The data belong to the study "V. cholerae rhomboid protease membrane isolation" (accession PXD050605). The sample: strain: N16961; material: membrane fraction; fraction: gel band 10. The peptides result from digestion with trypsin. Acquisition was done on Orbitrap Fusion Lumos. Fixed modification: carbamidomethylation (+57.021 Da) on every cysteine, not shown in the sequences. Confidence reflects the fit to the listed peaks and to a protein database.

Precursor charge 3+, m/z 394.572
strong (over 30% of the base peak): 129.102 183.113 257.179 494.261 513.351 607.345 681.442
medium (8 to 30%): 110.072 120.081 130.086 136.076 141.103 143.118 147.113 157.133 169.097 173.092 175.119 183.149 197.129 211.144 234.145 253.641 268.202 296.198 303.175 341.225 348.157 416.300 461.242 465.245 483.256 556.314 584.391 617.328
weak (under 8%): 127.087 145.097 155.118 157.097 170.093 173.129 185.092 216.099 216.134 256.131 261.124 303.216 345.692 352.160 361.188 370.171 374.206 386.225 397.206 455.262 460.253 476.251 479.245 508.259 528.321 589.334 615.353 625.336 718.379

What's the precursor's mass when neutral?
1180.694 Da [(m/z − 1.00728) × 3].

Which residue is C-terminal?
Arginine, R.

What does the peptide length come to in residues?
The peptide has 12 residues.

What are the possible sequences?
- GGTTAIPAPIKR (0.99)

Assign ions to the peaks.
513.351  y4
681.442  y6
257.179  y4++
175.119  y1
483.256  b6-H2O
341.225  y6++
416.300  y3
584.391  y5
303.216  y2
370.171  b5-H2O
216.099  b3

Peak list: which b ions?
b3.

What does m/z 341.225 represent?
The ion y6++ accounts for m/z 341.225: the last 6 residues (PAPIKR), charge 2+.

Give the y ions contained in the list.
y1, y2, y3, y4, y5 and y6.

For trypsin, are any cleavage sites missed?
Missed cleavage count: 1; located after K11.